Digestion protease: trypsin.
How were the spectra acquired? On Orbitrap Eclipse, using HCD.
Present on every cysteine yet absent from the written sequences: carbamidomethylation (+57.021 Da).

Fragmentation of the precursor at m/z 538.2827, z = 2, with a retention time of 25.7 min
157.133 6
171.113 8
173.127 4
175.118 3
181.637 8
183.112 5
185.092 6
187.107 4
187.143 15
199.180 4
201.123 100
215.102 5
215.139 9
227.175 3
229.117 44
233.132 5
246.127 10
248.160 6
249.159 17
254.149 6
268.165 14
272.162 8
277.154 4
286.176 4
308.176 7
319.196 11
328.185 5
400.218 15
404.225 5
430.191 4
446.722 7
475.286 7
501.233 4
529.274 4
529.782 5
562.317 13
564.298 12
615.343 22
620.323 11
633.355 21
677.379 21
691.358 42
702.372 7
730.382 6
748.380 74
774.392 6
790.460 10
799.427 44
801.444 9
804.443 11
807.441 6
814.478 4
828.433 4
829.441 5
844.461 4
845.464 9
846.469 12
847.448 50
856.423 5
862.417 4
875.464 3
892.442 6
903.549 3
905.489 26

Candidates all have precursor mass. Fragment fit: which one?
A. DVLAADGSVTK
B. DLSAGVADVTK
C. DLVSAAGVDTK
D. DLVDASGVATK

D, DLVDASGVATK. Looking at matched b and y ions, we get 4 for A, 3 for B, 5 for C and 9 for D.

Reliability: firm, 99%
Identified fragments: 201.123: a2, 748.380: y8, 847.448: y9, 229.117: b2, 615.343: y7-H2O, 633.355: y7, 562.317: y6, 319.196: y3, 272.162: internal VAT, 171.113: internal VA, 308.176: y7-H2O^2, 475.286: y5, 248.160: y2, 254.149: internal VAT-H2O, 829.441: y9-H2O, 215.102: internal VD, 328.185: b3, 529.274: p-H2O^2, 187.107: internal VD-CO